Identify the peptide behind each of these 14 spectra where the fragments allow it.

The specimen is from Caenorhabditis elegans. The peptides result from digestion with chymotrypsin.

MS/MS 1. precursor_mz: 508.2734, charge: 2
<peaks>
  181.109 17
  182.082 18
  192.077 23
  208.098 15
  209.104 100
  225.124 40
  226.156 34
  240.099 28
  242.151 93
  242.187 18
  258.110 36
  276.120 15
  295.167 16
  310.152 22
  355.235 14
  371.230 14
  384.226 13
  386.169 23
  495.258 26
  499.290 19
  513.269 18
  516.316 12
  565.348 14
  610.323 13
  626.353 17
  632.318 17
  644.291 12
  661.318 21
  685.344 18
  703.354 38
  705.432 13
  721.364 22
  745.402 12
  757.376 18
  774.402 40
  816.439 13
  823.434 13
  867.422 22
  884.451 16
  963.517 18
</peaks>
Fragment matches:
225.12 → b2-NH3
242.15 → b2
258.11 → y2-H2O
276.12 → y2
355.24 → b3
371.23 → internal LKE
386.17 → y3-H2O
499.29 → internal QLKE
644.29 → y5-NH3
661.32 → y5
757.38 → y6-NH3
774.40 → y6
884.45 → y7-H2O
Potential peptides:
1. LQLKEQQE | 75%

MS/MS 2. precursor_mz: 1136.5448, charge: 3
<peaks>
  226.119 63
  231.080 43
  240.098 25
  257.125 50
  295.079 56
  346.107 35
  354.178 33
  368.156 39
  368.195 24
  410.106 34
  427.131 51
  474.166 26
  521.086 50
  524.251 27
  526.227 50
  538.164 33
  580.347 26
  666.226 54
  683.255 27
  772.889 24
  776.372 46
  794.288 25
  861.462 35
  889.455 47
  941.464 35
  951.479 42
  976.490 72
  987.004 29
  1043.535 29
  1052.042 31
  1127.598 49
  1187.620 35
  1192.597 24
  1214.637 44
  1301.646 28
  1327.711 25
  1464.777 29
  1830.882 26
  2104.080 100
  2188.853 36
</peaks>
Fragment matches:
231.08 → b2-CH4SO
295.08 → b2
346.11 → b3-CH4SO
354.18 → internal PQQ
410.11 → b3
474.17 → b4-CH4SO
526.23 → internal PQQGD
538.16 → b4
666.23 → b5
794.29 → b6
1043.54 → y20-NH3^2+
1052.04 → y20^2+
1127.60 → y11
1214.64 → y12
1327.71 → y13
1464.78 → y14
Potential peptides:
1. M(ox)M(ox)DQQQQQGVVPQQGDIHLSPIDKDLGDAAL | 90%
Precursor error: -0.2 ppm
Bonds covered: 10 of 30

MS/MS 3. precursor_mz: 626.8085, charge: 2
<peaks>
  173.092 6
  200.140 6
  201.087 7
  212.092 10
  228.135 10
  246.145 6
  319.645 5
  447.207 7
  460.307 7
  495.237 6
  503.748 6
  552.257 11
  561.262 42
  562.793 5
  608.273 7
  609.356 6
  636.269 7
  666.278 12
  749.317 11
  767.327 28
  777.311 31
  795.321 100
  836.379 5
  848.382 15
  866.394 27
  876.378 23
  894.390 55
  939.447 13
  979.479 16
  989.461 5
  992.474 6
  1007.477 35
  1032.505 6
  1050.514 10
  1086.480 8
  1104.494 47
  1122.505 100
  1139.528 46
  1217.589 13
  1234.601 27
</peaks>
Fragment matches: -
Potential peptides: no peptide assigned

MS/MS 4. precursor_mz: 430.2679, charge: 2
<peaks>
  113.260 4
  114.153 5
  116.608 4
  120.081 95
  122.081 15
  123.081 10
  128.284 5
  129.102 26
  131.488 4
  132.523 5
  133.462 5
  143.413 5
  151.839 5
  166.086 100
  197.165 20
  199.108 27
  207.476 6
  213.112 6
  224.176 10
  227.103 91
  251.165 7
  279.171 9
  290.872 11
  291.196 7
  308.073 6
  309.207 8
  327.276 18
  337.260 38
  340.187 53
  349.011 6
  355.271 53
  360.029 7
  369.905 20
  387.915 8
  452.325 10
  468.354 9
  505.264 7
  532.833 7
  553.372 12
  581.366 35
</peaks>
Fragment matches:
120.08 → imm. F
166.09 → y1
199.11 → internal PE-CO
224.18 → b2-H2O
227.10 → internal PE
279.17 → y2
327.28 → a3
337.26 → b3-H2O
340.19 → internal IPE
355.27 → b3
452.33 → b4
505.26 → y4
553.37 → a5
581.37 → b5
Potential peptides:
1. KLIPELF | 75%

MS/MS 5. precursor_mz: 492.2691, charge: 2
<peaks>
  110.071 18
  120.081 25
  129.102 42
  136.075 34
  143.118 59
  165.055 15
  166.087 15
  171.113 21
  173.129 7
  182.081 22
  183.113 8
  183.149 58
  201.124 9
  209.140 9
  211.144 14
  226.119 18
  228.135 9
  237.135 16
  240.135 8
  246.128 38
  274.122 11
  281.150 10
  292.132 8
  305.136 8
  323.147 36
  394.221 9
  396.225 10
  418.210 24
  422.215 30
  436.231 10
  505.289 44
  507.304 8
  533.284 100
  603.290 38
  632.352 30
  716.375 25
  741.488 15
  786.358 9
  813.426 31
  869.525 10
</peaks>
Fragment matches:
110.07 → imm. H
136.08 → imm. Y
143.12 → a2
171.11 → b2
182.08 → y1
281.15 → y2
323.15 → internal GQH
396.23 → internal PIGQ
418.21 → y3
422.22 → internal GQHV
436.23 → internal IGQH
533.28 → internal PIGQH
603.29 → y5
632.35 → internal PIGQHV
716.38 → y6
813.43 → y7
Potential peptides:
1. GLPIGQHVY | 98%
Precursor error: +0.0 ppm
Bonds covered: 6 of 8

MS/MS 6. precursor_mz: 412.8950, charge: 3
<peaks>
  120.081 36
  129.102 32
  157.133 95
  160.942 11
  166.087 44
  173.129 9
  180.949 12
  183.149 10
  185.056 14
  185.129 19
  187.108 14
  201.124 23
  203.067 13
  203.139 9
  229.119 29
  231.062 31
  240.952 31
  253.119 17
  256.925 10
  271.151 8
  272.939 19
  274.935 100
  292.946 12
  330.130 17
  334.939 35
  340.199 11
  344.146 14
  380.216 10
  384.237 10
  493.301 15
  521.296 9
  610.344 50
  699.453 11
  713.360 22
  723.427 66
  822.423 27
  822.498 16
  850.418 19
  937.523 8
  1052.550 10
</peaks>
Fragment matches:
157.13 → a2
185.13 → b2
203.14 → y2
330.13 → internal DDV
340.20 → y3
344.15 → internal LDD
384.24 → internal INR
521.30 → internal INRH
610.34 → y5
723.43 → y6
822.50 → y7
937.52 → y8
1052.55 → y9
Potential peptides:
1. ALDDVINRHLA | 99%
Precursor error: +0.8 ppm
Bonds covered: 7 of 10

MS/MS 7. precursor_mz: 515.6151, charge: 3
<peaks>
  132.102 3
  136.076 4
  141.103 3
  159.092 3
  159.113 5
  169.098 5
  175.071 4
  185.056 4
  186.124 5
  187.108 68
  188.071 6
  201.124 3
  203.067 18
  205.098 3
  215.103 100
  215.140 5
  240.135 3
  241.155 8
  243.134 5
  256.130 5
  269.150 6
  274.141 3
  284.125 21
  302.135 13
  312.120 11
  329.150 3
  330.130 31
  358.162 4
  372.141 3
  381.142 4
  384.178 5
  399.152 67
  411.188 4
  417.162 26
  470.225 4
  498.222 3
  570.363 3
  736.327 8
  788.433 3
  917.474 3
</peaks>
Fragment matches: -
Potential peptides: unassigned

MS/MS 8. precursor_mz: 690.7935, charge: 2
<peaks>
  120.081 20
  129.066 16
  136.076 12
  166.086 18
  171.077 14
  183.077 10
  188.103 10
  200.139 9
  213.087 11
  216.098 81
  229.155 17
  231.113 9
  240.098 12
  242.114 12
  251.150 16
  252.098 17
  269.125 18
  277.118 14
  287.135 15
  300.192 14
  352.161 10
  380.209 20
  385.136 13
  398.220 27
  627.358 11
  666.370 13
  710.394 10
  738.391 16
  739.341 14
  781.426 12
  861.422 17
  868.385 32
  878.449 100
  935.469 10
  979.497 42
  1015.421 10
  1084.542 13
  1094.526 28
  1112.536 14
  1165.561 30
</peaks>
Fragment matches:
120.08 → imm. F
166.09 → y1
251.15 → b2
277.12 → y2-H2O
380.21 → b3-H2O
398.22 → b3
739.34 → b6
868.39 → b7
1015.42 → b8
Potential peptides:
1. HLFPDEEM(ox)AEF | 98%
Precursor error: +1.5 ppm
Bonds covered: 6 of 10

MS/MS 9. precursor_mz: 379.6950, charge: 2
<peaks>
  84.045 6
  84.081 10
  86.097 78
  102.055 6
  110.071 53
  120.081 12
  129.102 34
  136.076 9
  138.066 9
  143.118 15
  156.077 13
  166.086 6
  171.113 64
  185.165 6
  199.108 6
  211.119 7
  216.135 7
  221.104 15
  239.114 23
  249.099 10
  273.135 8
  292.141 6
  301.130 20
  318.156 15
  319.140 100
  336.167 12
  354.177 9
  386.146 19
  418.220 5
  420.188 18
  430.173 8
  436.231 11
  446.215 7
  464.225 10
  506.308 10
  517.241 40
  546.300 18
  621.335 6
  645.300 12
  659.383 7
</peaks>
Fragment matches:
86.10 → imm. L/I
110.07 → imm. H
136.08 → imm. Y
143.12 → a2
171.11 → b2
199.11 → internal PT
211.12 → internal TH-CO
221.10 → internal TH-H2O
239.11 → internal TH
301.13 → y2-H2O
318.16 → internal PTH-H2O
319.14 → y2
336.17 → internal PTH
420.19 → y3
517.24 → y4
645.30 → y6
Potential peptides:
1. LGAPTHY | 90%
Precursor error: -0.6 ppm
Bonds covered: 5 of 6

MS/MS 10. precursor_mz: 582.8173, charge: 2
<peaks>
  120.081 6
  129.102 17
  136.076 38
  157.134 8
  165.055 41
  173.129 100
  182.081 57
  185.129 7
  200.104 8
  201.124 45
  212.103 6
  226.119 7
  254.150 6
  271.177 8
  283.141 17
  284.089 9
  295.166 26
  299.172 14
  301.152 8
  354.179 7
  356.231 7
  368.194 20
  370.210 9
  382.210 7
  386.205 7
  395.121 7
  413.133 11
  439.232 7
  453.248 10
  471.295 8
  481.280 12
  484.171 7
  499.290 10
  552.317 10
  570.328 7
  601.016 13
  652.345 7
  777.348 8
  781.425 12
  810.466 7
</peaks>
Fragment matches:
136.08 → imm. Y
157.13 → internal IA-CO
173.13 → a2
182.08 → y1
185.13 → internal IA
200.10 → internal AQ
201.12 → b2
254.15 → b3-H2O
283.14 → internal AQT-H2O
295.17 → y2
299.17 → internal IAGG
301.15 → internal AQT
368.19 → b5-H2O
370.21 → internal GIAQ
386.21 → b5
471.30 → a6
481.28 → b6-H2O
499.29 → b6
552.32 → b7-H2O
570.33 → b7
781.43 → b9-H2O
Potential peptides:
1. SIAGGIAQTALY | 99%
Precursor error: +1.2 ppm
Bonds covered: 6 of 11

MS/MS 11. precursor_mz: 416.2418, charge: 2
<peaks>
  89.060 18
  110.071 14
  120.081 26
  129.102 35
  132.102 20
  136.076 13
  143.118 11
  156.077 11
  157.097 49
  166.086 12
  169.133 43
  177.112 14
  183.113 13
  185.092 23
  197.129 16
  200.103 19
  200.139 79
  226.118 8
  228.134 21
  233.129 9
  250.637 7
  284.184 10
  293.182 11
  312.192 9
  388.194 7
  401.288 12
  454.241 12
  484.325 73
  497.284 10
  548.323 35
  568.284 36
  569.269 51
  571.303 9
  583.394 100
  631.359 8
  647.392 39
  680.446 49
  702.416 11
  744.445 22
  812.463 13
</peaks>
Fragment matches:
132.10 → y1
157.10 → a2
185.09 → b2
401.29 → y3
484.33 → y4-CH4SO
548.32 → y4
583.39 → y5-CH4SO
647.39 → y5
680.45 → y6-CH4SO
744.45 → y6
Potential peptides:
1. SPVM(ox)RLL | 95%
Precursor error: +0.8 ppm
Bonds covered: 5 of 6

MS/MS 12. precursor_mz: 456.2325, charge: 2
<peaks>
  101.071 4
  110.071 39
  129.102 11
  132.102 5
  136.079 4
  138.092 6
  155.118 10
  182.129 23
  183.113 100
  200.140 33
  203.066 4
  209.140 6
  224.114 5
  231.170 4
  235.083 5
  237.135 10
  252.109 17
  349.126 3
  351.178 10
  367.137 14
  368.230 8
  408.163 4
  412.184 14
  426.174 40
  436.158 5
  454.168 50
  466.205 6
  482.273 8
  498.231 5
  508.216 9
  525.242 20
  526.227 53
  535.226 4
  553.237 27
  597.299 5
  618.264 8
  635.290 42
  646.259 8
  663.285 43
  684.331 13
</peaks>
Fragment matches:
101.07 → a1
110.07 → imm. H
132.10 → y1
200.14 → a2
231.17 → y2
351.18 → internal NHV
367.14 → internal DNH
368.23 → y3
412.18 → b4-H2O
454.17 → internal SDNH
466.21 → internal DNHV
482.27 → y4
526.23 → b5-H2O
597.30 → y5
663.29 → b6-H2O
684.33 → y6
Potential peptides:
1. QVSDNHVL | 99%
Precursor error: -0.4 ppm
Bonds covered: 6 of 7

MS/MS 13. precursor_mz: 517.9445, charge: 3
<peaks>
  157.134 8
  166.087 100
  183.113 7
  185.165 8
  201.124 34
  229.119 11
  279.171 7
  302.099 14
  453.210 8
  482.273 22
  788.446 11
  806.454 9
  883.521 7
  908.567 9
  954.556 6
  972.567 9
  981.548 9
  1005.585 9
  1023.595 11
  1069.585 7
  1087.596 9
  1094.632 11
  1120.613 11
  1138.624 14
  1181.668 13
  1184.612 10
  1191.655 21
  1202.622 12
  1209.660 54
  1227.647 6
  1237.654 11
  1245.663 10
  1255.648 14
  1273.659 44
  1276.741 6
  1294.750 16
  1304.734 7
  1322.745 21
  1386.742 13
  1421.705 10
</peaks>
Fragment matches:
166.09 → y1
201.12 → a2
229.12 → b2
279.17 → y2
302.10 → internal ADD
788.45 → b6
883.52 → b7-H2O
908.57 → b8-CH4SO
954.56 → b8-H2O
972.57 → b8
1023.60 → b9-CH4SO
1069.59 → b9-H2O
1087.60 → b9
1138.62 → b10-CH4SO
1184.61 → b10-H2O
1202.62 → b10
1209.66 → b11-CH4SO
1245.66 → a11
1255.65 → b11-H2O
1273.66 → b11
1322.75 → b12-CH4SO
1386.74 → b12
Potential peptides:
1. EVM(ox)RKKLADDALF | 98%
Precursor error: -0.6 ppm
Bonds covered: 7 of 12

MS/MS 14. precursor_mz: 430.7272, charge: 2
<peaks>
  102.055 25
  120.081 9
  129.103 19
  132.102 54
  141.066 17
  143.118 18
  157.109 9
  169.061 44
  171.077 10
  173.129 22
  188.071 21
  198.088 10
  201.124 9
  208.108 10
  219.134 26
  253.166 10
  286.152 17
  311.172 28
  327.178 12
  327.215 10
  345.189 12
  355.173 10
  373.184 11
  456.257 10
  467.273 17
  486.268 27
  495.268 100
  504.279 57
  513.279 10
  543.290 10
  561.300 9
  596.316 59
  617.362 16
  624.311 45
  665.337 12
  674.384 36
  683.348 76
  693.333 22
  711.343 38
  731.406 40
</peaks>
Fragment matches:
102.06 → a1
132.10 → y1
169.06 → b2-H2O
201.12 → y2-H2O
219.13 → y2
286.15 → internal RE
327.22 → internal GLR
355.17 → internal RES-H2O
373.18 → internal RES
456.26 → internal GLRE
486.27 → y4-H2O
495.27 → b5-H2O
504.28 → y4
513.28 → b5
617.36 → y5
624.31 → b6-H2O
674.38 → y6
711.34 → b7-H2O
731.41 → y7
Potential peptides:
1. EGGLRESL | 99%
Precursor error: -0.1 ppm
Bonds covered: 7 of 7